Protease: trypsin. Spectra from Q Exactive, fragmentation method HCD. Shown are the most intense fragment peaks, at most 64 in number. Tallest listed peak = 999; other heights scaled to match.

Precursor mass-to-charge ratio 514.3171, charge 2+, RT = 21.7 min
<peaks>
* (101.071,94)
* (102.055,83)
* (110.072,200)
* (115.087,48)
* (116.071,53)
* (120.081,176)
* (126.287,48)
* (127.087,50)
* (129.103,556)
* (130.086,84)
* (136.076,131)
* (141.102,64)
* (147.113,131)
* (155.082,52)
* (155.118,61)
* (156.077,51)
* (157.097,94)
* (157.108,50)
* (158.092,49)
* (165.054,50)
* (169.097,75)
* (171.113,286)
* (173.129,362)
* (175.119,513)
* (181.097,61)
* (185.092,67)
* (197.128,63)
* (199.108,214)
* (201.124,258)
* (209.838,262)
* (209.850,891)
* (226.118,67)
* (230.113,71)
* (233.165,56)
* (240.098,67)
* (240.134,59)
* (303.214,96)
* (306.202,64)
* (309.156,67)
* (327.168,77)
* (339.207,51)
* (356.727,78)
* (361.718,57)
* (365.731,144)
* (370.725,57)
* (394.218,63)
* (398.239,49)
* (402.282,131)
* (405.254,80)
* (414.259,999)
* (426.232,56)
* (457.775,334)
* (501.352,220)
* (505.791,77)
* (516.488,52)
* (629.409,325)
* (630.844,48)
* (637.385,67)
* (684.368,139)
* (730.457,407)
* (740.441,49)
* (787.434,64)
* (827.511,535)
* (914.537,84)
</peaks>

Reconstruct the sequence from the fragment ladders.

In neutral form, the 2+ precursor at m/z 514.3171 has a mass of 1026.620 Da.

Stepping through the y ions from the C-terminus, beginning from water plus a proton (19.018):
y1 175.119: +156.101 = R
y2 303.214: +128.095 = K
y3 402.282: +99.068 = V
y4 501.352: +99.070 = V
y5 629.409: +128.057 = Q
y6 730.457: +101.048 = T
y7 827.511: +97.054 = P
y8 914.537: +87.026 = S
Subtract the last y ion from the whole peptide (MH+): 113.09 = L/I

Match: ISPTQVVKR, calculated mass 1026.619 Da. The steps do not tell L from I, so the letters chosen there are not shown by the ladders.

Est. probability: 0.99
Peak identities: 175.119 y1+ | 303.214 y2+ | 402.282 y3+ | 501.352 y4+ | 629.409 y5+ | 730.457 y6+ | 365.731 y6++ | 827.511 y7+ | 414.259 y7++ | 914.537 y8+ | 457.775 y8++ | 201.124 b2+ | 157.108 y1-H2O+ | 158.092 y1-NH3+ | 356.727 y6-H2O++ | 405.254 y7-H2O++ | 173.129 a2+ | 157.097 internal SP-CO | 171.113 internal PT-CO | 181.097 internal PT-H2O | 185.092 internal SP | 199.108 internal PT | 230.113 internal TQ | 309.156 internal PTQ-H2O | 327.168 internal PTQ | 426.232 internal PTQV | 101.071 immonium Q